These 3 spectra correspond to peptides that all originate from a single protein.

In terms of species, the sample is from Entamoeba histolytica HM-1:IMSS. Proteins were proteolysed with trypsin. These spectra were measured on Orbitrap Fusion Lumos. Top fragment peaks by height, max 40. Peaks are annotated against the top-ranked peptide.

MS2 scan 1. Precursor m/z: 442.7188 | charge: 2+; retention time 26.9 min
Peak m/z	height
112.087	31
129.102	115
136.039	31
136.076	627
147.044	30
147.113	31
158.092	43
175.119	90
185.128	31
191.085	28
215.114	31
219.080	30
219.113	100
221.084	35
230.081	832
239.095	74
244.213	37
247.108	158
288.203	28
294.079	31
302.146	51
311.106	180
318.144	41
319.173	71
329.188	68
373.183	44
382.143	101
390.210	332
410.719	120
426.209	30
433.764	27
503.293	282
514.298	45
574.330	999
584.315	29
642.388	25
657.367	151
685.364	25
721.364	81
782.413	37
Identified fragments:
y1 +R: 175.119
y3 +SG: 319.173
y4 +A: 390.210
y5 +I: 503.293
y6 +A: 574.330
y7 +M(+15.99): 721.364
b2 +YM(+15.99): 311.106
b3 +A: 382.143
y1-NH3: 158.092
y2-NH3: 215.114
y3-NH3: 302.146
y4-NH3: 373.183
y7-CH4SO: 657.367
b2-CH4SO: 247.108
b3-CH4SO: 318.144
prec-CH4SO++: 410.719
internal AI: 185.128
internal M(+15.99)A-CO: 191.085
internal M(+15.99)A: 219.080
Imm-R-NH3: 112.087
Imm-Y: 136.076
Putative peptide: YM(+15.99)AIASGR
How sure: 99%
Next best: none

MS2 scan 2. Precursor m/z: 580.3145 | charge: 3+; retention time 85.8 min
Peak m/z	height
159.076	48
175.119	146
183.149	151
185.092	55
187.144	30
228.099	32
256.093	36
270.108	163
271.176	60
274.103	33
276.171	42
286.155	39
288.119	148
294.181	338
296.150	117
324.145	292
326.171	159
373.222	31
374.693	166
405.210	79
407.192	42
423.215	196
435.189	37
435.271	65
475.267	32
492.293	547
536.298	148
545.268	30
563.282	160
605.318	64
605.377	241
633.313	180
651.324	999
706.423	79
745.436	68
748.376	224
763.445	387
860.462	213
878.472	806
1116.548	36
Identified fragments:
y1 +R: 175.119
y3 +FL: 435.271
y4 +G: 492.293
y5 +L: 605.377
y6 +T: 706.423
y7 +G: 763.445
y8 +D: 878.472
b2 +HW: 324.145
b3 +V: 423.215
b4 +L: 536.298
b5 +D: 651.324
b6 +P: 748.376
b6++: 374.693
y2-NH3: 271.176
y4-NH3: 475.267
y7-H2O: 745.436
y7-H2O++: 373.222
y8-H2O: 860.462
b5-H2O: 633.313
b10-H2O: 1116.548
a2: 296.150
internal GT: 159.076
internal DGT-H2O: 256.093
internal DGT: 274.103
internal WV: 286.155
internal LDP: 326.171
Putative peptide: HWVLDPIDGTLGFLR
How sure: 99%
Next best: none

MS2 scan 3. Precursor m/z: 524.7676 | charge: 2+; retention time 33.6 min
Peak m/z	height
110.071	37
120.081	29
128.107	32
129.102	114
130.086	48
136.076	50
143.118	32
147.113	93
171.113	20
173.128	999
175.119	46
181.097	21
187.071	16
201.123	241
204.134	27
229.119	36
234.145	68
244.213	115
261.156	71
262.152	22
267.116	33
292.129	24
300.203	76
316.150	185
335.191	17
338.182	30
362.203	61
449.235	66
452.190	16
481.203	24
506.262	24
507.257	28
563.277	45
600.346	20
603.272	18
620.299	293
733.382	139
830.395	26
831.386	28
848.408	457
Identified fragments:
y1 +K: 147.113
y2 +G: 204.134
y3 +G: 261.156
y4 +T: 362.203
y5 +S: 449.235
y6 +N: 563.277
y7 +G: 620.299
y8 +L: 733.382
y9 +D: 848.408
b2 +SI: 201.123
b3 +D: 316.150
y1-H2O: 129.102
y1-NH3: 130.086
y7-NH3: 603.272
y9-H2O: 830.395
y9-NH3: 831.386
a2: 173.128
internal LG-CO: 143.118
internal LG: 171.113
internal ID: 229.119
Putative peptide: SIDLGNSTGGK
How sure: 99%
Next best: none

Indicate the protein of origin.
3',5'-bisphosphate nucleotidase (EHI_193350, C4M4T9).

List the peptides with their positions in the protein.
SIDLGNSTGGK (101-111), HWVLDPIDGTLGFLR (114-128), YMAIASGR (231-238).

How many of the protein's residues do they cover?
Coverage = 34/317 residues = 11%.